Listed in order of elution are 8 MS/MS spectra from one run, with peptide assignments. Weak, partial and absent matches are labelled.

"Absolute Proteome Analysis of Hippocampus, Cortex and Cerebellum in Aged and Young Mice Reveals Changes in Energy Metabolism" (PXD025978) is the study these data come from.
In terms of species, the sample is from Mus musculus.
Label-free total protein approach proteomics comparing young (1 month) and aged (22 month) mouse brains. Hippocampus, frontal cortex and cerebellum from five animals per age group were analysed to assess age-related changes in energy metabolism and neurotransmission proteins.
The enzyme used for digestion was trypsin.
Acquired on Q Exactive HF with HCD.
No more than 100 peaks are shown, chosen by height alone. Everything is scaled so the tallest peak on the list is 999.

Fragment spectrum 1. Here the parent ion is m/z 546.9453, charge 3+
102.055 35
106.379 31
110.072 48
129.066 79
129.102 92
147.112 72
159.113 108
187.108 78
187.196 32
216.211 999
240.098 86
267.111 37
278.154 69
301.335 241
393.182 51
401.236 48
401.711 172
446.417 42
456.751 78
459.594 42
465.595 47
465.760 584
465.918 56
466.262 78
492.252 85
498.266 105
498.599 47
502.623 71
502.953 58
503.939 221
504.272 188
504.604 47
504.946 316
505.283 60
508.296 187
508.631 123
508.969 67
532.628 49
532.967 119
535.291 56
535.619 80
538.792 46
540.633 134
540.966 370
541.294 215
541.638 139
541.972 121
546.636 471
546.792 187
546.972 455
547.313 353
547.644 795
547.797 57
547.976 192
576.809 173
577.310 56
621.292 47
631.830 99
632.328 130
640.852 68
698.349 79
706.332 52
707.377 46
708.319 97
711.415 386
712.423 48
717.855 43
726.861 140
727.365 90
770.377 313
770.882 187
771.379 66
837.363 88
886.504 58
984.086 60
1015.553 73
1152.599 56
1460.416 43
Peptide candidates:
1. VSGN[Deamidated]QHEELQNVRK (probable)
2. VSGNQ[Deamidated]HEELQNVRK (outside chance)
Same sequence; the site is what is uncertain.
Fragment annotation, assuming the first:
102.055 → immonium E
110.072 → immonium H
129.102 → y1-H2O
147.112 → y1
159.113 → a2
187.108 → b2
576.809 → y9++
577.310 → y9++ iso1
631.830 → y10-H2O++
632.328 → y10-NH3++
698.349 → y11++
717.855 → y12-H2O++
726.861 → y12++
727.365 → y12++ iso1
770.377 → y13++
770.882 → y13++ iso1
771.379 → y13++ iso2
886.504 → y7
1015.553 → y8
1152.599 → y9

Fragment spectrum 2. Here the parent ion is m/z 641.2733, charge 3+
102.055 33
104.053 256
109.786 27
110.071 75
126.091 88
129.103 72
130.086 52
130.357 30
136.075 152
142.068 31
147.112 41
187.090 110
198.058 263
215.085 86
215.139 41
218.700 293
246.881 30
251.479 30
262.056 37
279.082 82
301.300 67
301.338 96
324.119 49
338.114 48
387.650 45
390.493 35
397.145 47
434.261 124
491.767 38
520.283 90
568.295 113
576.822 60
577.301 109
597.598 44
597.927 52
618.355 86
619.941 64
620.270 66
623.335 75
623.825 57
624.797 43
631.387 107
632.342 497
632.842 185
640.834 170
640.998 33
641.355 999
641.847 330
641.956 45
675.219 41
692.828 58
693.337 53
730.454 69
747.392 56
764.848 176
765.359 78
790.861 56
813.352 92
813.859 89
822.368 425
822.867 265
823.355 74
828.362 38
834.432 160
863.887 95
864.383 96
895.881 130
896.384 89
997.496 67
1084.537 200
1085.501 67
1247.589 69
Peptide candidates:
1. MM[Oxidation]N[Deamidated]GSHYSYSESRVEK (probable)
2. M[Oxidation]MN[Deamidated]GSHYSYSESRVEK (outside chance)
Same sequence; the site is what is uncertain.
Fragment annotation, assuming the first:
102.055 → immonium E
104.053 → immonium M
110.071 → immonium H
129.103 → y1-H2O
130.086 → y1-NH3
136.075 → immonium Y
147.112 → y1
215.085 → b2-CH4SO
279.082 → b2
338.114 → b6++
397.145 → internal-N[Deamidated]GSH
618.355 → y5
619.941 → prec-CH4SO+++
620.270 → prec-CH4SO+++ iso1
675.219 → b6
692.828 → y11++
747.392 → y6
764.848 → y13++
813.352 → y14-H2O++
813.859 → y14-H2O++ iso1
822.368 → y14++
822.867 → y14++ iso1
834.432 → y7
863.887 → y15-CH4SO++
864.383 → y15-CH4SO++ iso1
895.881 → y15++
896.384 → y15++ iso1
997.496 → y8
1084.537 → y9
1247.589 → y10

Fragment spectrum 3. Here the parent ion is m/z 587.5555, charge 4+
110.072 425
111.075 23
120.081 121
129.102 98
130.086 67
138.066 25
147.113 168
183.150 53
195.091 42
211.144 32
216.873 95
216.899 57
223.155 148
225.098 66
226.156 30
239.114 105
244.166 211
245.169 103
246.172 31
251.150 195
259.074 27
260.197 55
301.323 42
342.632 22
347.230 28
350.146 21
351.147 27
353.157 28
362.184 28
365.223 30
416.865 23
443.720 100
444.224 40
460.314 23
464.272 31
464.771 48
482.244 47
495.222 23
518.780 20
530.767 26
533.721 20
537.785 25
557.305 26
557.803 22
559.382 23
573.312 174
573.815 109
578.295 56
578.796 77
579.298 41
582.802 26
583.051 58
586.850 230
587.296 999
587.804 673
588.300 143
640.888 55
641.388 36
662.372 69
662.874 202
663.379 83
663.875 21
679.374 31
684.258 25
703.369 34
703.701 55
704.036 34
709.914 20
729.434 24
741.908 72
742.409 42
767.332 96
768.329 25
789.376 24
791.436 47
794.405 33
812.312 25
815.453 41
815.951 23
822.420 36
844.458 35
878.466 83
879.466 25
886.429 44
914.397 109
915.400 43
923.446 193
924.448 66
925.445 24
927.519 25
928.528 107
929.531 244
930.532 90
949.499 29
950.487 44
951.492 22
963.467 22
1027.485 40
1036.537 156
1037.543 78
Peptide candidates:
1. HTPEDHPDHPLLLDAQRNIK picked at isotope +1 (probable)
Fragment annotation:
110.072 → immonium H
111.075 → immonium H iso1
129.102 → y1-H2O
130.086 → y1-NH3
147.113 → y1
239.114 → b2
260.197 → y2
350.146 → b6-H2O++
365.223 → y6++
533.721 → b9++
582.802 → prec-H2O++++
583.051 → prec-NH3++++
640.888 → y11++
641.388 → y11++ iso1
703.369 → y18+++
703.701 → y18+++ iso1
704.036 → y18+++ iso2
729.434 → y6
815.453 → y14++
815.951 → y14++ iso1
844.458 → y7

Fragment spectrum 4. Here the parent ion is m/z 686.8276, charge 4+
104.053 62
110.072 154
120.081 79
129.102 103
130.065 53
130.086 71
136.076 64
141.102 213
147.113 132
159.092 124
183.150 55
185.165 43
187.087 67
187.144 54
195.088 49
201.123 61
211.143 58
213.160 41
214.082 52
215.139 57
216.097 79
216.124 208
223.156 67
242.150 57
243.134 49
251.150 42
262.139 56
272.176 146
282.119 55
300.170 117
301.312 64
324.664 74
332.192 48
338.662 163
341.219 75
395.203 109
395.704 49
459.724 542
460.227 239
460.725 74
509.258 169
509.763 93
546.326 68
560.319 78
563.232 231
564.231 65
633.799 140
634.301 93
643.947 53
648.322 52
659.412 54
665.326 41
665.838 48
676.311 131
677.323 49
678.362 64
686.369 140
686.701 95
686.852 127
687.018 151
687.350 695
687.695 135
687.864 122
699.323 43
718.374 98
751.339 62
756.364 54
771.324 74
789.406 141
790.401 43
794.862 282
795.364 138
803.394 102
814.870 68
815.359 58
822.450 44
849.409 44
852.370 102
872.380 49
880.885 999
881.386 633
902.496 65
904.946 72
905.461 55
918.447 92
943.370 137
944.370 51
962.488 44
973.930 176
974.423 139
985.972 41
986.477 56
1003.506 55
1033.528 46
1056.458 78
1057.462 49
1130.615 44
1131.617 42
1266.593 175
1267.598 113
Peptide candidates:
1. D[Dehydrated]GRDHIIEVVGSSMPLIGDHQDEDK (uncertain)
2. DGRD[Dehydrated]HIIEVVGSSMPLIGDHQDEDK (uncertain)
Same sequence; the site is what is uncertain.
Fragment annotation, assuming the first:
104.053 → immonium M
110.072 → immonium H
129.102 → y1-H2O
130.086 → y1-NH3
147.113 → y1
187.087 → y3-H2O++
262.139 → y2
282.119 → b5++
338.662 → b6++
395.203 → b7++
395.704 → b7++ iso1
459.724 → b8++
460.227 → b8++ iso1
460.725 → b8++ iso2
509.258 → b9++
509.763 → b9++ iso1
563.232 → b5
564.231 → b5 iso1
633.799 → y11++
634.301 → y11++ iso1
648.322 → a6
665.326 → b13-H2O++
676.311 → b6
699.323 → y12++
771.324 → y6
789.406 → b7
814.870 → y15++
918.447 → b8
943.370 → y8
944.370 → y8 iso1
1056.458 → y9
1057.462 → y9 iso1
1266.593 → y11
1267.598 → y11 iso1

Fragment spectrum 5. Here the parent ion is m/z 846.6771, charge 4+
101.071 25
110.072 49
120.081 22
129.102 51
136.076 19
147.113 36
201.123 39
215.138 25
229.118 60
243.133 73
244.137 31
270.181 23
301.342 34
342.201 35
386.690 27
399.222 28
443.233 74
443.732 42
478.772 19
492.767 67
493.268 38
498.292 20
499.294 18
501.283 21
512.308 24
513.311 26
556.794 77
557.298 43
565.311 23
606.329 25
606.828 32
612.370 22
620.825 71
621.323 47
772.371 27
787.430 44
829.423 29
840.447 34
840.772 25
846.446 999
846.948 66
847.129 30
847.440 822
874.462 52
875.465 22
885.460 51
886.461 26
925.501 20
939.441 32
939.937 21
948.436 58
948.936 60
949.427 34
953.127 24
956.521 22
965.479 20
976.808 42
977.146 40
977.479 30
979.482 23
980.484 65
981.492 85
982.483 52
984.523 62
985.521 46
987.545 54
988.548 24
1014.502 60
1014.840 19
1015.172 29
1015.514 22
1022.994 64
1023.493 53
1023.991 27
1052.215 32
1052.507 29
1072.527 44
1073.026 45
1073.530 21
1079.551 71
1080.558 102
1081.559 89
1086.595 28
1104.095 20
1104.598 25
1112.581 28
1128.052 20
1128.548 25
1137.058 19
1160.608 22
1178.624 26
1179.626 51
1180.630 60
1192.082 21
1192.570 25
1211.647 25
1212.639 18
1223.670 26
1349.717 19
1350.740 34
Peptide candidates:
1. HYRSVELVQQVDEDDAIYHVISPALSGNTK (secure)
Fragment annotation:
101.071 → immonium Q
110.072 → immonium H
129.102 → y1-H2O
136.076 → immonium Y
147.113 → y1
229.118 → b3++
342.201 → internal-VEL
386.690 → b6++
443.233 → b7++
443.732 → b7++ iso1
492.767 → b8++
493.268 → b8++ iso1
556.794 → b9++
557.298 → b9++ iso1
620.825 → b10++
621.323 → b10++ iso1
772.371 → b6
787.430 → y8
874.462 → y9
875.465 → y9 iso1
885.460 → b7
886.461 → b7 iso1
965.479 → y18++
984.523 → b8
985.521 → b8 iso1
987.545 → y10
988.548 → y10 iso1
1022.994 → y19++
1023.493 → y19++ iso1
1023.991 → y19++ iso2
1072.527 → y20++
1073.026 → y20++ iso1
1073.530 → y20++ iso2
1112.581 → b9
1128.052 → y21-NH3++
1128.548 → y21-NH3++ iso1
1192.082 → y22-NH3++
1223.670 → y12

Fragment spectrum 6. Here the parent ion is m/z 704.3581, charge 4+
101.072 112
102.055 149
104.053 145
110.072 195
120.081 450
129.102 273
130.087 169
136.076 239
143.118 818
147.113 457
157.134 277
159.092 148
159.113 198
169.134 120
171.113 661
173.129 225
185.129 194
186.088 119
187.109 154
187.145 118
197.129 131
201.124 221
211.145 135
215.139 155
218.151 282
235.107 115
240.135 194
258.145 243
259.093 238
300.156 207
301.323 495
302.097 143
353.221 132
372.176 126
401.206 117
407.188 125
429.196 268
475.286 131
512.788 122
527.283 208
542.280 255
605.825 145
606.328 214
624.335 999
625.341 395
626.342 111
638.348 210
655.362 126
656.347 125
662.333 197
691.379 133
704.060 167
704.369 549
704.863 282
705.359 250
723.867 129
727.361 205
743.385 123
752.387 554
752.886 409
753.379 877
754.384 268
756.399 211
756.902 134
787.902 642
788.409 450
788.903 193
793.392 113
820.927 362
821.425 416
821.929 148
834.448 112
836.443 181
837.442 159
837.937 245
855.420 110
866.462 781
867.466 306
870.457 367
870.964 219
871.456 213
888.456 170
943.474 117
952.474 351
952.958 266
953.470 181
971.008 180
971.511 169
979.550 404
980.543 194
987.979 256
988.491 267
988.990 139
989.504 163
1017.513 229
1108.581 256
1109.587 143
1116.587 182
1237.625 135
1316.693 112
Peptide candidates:
1. ALINADELAN[Deamidated]DVAGAEALLDRHQEHK (probable)
Fragment annotation:
101.072 → immonium Q
102.055 → immonium E
110.072 → immonium H
129.102 → y1-H2O
130.087 → y1-NH3
147.113 → y1
157.134 → a2
185.129 → b2
723.867 → y12++
727.361 → b7
743.385 → y13-H2O++
752.387 → y13++
752.886 → y13++ iso1
787.902 → y14++
788.409 → y14++ iso1
834.448 → y6
943.474 → y17-H2O++
952.474 → y17++
987.979 → y18++

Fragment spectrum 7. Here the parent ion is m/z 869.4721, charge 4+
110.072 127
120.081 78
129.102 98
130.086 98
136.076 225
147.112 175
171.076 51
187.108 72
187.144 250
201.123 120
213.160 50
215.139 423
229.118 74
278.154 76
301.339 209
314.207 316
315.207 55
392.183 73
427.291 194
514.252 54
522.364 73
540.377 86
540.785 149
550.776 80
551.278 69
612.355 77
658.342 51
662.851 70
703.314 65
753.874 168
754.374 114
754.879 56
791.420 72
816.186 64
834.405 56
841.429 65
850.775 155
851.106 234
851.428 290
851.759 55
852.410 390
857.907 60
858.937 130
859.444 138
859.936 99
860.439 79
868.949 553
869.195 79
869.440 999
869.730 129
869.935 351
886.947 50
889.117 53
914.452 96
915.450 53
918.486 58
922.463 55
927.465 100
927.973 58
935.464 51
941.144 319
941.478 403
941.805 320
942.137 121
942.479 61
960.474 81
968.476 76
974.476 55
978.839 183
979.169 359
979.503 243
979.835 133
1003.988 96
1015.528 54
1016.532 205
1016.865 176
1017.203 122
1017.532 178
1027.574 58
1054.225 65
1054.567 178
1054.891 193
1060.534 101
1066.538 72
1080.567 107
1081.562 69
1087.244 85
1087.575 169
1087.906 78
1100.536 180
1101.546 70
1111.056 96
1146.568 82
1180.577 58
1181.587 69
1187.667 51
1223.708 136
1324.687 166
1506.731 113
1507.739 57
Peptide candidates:
1. TLVLLLGVDPSRQLDHPLPTAHPQVTYAYMK picked at isotope +1 (secure)
Fragment annotation:
110.072 → immonium H
129.102 → y1-H2O
130.086 → y1-NH3
136.076 → immonium Y
147.112 → y1
187.144 → a2
201.123 → internal-VT
213.160 → internal-LV
215.139 → b2
229.118 → internal-LD
278.154 → y2
314.207 → b3
427.291 → b4
522.364 → b5-H2O
540.377 → b5
550.776 → y9++
551.278 → y9++ iso1
753.874 → y13++
754.374 → y13++ iso1
754.879 → y13++ iso2
850.775 → y22+++
851.106 → y22+++ iso1
858.937 → y15++
859.444 → y15++ iso1
889.117 → y23+++
927.465 → y16++
927.973 → y16++ iso1
941.144 → y25+++
941.478 → y25+++ iso1
941.805 → y25+++ iso2
942.137 → y25+++ iso3
978.839 → y26+++
979.169 → y26+++ iso1
979.503 → y26+++ iso2
979.835 → y26+++ iso3
1016.532 → y27+++
1016.865 → y27+++ iso1
1017.203 → y27+++ iso2
1017.532 → y27+++ iso3
1054.225 → y28+++
1054.567 → y28+++ iso1
1087.244 → y29+++
1087.575 → y29+++ iso1
1087.906 → y29+++ iso2
1100.536 → y9
1101.546 → y9 iso1
1187.667 → b22++
1506.731 → y13
1507.739 → y13 iso1

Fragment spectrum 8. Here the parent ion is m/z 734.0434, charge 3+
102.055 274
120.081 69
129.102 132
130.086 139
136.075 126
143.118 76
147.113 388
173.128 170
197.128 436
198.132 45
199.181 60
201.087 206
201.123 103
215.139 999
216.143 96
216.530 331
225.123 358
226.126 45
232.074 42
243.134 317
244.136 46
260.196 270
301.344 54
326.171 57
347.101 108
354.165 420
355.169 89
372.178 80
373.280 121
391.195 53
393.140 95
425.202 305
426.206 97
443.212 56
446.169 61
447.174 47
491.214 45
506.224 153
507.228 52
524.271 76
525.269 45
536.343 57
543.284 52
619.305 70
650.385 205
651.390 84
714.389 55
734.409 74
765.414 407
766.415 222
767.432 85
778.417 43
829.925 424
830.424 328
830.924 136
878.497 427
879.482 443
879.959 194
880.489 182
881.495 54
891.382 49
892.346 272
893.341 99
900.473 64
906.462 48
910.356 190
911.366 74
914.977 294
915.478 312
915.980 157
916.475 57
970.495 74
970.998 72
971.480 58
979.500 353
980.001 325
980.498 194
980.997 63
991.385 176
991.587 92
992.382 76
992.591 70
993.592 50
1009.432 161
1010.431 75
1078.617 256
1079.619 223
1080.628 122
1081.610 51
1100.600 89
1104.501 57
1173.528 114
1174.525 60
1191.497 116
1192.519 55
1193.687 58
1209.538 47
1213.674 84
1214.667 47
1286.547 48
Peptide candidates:
1. ELEAVCQDVLSLLDNYLIK plus a sodium ion in place of a proton (+21.982 Da), site not determined (probable)
Fragment annotation:
102.055 → a1
129.102 → y1-H2O
130.086 → y1-NH3
136.075 → immonium Y
147.113 → y1
173.128 → internal-LS-CO
201.087 → internal-EA
201.123 → internal-LS
215.139 → a2
216.143 → a2 iso1
225.123 → b2-H2O
226.126 → b2-H2O iso1
232.074 → internal-CQ
243.134 → b2
244.136 → b2 iso1
260.196 → y2
354.165 → b3-H2O
355.169 → b3-H2O iso1
372.178 → b3
373.280 → y3
391.195 → internal-NYL
393.140 → internal-DNY
425.202 → b4-H2O
426.206 → b4-H2O iso1
443.212 → b4
506.224 → internal-LDNY
507.228 → internal-LDNY iso1
524.271 → b5-H2O
536.343 → y4
650.385 → y5
651.390 → y5 iso1
714.389 → y12++
765.414 → y6
766.415 → y6 iso1
778.417 → y13++
829.925 → y14++
830.424 → y14++ iso1
830.924 → y14++ iso2
878.497 → y7
892.346 → b8-H2O
906.462 → y16-NH3++
910.356 → b8
911.366 → b8 iso1
914.977 → y16++
915.478 → y16++ iso1
915.980 → y16++ iso2
916.475 → y16++ iso3
970.495 → y17-H2O++
970.998 → y17-H2O++ iso1
979.500 → y17++
980.001 → y17++ iso1
980.498 → y17++ iso2
980.997 → y17++ iso3
991.587 → y8
992.591 → y8 iso1
993.592 → y8 iso2
1009.432 → b9
1010.431 → b9 iso1
1078.617 → y9
1079.619 → y9 iso1
1080.628 → y9 iso2
1104.501 → b10-H2O
1192.519 → b11-NH3
1209.538 → b11